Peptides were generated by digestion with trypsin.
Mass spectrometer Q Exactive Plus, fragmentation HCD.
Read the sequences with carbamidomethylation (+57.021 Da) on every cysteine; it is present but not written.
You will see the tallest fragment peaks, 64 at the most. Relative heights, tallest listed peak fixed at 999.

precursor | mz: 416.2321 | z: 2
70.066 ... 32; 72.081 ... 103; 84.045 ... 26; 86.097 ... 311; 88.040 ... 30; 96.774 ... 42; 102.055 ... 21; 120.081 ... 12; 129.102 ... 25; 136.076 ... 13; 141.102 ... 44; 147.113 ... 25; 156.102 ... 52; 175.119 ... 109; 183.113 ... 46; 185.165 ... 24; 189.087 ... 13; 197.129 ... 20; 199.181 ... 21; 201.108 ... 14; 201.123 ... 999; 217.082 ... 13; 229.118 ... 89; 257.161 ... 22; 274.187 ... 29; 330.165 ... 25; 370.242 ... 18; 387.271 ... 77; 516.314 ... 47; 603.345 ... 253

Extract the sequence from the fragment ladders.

The uncharged mass of the precursor at m/z 416.2321 (2+) is 830.450 Da.

The y series goes from the C-terminus, and its starting value is water plus a proton (19.018):
y1 175.119: +156.101 = R
y2 274.187: +99.068 = V
y3 387.271: +113.084 = L/I
y4 516.314: +129.043 = E
y5 603.345: +87.031 = S
Intact peptide (MH+) less the final y ion: 228.11 = perhaps D + L/I, or E + V, or M + P (order unknown)

The steps fix <228.11>SELVR, where a mass stands for residues that they leave open. L = Leu or Ile.

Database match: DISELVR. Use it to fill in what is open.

Gap 228.11 -> DI (228.111)
Whole peptide: calculated 830.450 Da, measured 830.450.

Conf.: 0.90
Competing matches: DLSEIVR, probability 0.10
Ion assignments under the best match: immonium V (72.081) | immonium E-H2O (84.045) | immonium L/I (86.097) | a1 (88.040) | immonium E (102.055) | y1 (175.119) | internal-SE-CO (189.087) | a2 (201.123) | internal-SE (217.082) | b2 (229.118) | y2-NH3 (257.161) | y2 (274.187) | internal-ISE (330.165) | y3-NH3 (370.242) | y3 (387.271) | y4 (516.314) | y5 (603.345)